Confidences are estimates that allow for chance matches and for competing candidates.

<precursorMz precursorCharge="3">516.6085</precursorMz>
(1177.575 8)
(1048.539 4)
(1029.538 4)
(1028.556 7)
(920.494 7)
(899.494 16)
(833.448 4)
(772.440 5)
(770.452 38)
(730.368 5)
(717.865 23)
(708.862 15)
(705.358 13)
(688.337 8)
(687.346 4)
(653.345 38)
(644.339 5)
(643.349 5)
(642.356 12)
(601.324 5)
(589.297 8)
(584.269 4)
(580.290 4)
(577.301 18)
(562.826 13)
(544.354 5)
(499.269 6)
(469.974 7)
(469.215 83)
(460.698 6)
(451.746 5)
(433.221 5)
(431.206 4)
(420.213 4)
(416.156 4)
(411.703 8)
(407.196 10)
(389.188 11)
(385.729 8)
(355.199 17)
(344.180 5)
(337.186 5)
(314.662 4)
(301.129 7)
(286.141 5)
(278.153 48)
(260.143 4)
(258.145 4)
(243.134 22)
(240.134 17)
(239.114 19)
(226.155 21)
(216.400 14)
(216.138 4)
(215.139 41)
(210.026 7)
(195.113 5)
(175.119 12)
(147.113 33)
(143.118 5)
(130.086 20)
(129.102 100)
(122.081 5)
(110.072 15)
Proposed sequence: IEKEQSKQAVEMK (prob. 99%)
PTMs: none | Chemical formula: C65H114N18O23S | Theoretical neutral mass: 1546.8025 Da | Error: +0.8 ppm | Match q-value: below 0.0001 | Protein: Heterogeneous nuclear ribonucleoproteins C1/C2 (HNRNPC, P07910) | Order not fixed by the main ion series: A9-V10
Marked peaks: y1 +K = 147.113, y2 +M = 278.153, y3 +E = 407.196, y5 +AV = 577.301, y6 +Q = 705.358, y7 +K = 833.448, y8 +S = 920.494, y9 +Q = 1048.539, y10++ +E = 589.297, y11++ +K = 653.345, y12++ +E = 717.865, b2 +IE = 243.134, y1-H2O = 129.102, y1-NH3 = 130.086, y2-H2O = 260.143, y3-H2O = 389.188, y6-H2O = 687.346, y6-NH3 = 688.337, y6-H2O++ = 344.180, y8-H2O++ = 451.746, y10-H2O++ = 580.290, y11-H2O++ = 644.339, y12-H2O++ = 708.862, a2 = 215.139, EK-H2O internal = 240.134, EK internal = 258.145

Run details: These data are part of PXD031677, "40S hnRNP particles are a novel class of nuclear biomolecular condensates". The sample was taken from Homo sapiens. Proteins were cut into peptides with trypsin.